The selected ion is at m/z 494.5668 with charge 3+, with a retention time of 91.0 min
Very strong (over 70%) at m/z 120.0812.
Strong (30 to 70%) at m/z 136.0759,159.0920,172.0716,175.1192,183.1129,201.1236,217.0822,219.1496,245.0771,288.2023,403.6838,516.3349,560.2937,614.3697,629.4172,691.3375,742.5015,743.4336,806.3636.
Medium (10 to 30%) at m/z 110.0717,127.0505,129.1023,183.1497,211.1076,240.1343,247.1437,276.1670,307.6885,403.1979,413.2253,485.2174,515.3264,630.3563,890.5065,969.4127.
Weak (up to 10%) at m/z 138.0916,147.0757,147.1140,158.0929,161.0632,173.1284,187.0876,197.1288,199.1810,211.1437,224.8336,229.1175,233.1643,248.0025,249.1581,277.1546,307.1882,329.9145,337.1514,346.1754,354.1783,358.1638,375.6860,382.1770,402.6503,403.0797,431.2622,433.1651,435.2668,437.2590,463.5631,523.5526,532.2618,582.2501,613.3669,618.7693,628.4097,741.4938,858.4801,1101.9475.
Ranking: {"EVGNLYDMFHTR": "secure, 99%"}
Mods: none; Calculated mass: 1480.6769 Da; Matched intensity: 36%; Backbone bonds with an ion: 8 of 11; From protein: Deoxynucleoside triphosphate triphosphohydrolase SAMHD1 (Samhd1, Q60710); Taxon: Mus musculus; Measured neutral mass: 1480.679 Da; Residues whose order the peaks leave open: E1-V2, G3-L5
Fragment assignments: 110.0717 = immonium H, 120.0812 = immonium F, 136.0759 = immonium Y, 158.0929 = y_1-NH3+, 175.1192 = y_1+, 201.1236 = a_2+, 211.1076 = b_2-H2O+, 229.1175 = b_2+, 276.1670 = y_2+, 346.1754 = y_5++, 382.1770 = b_4-H2O+, 403.6838 = y_6++, 413.2253 = y_3+, 485.2174 = y_7++, 560.2937 = y_4+, 691.3375 = y_5+, 806.3636 = y_6+

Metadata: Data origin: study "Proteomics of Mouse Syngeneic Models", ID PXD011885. Sample from Mus musculus. Sample conditions: strain: EMT6; tumor type: breast cancer; extract: membrane-enriched fraction. The protease used was trypsin. Acquisition: HCD on Q Exactive.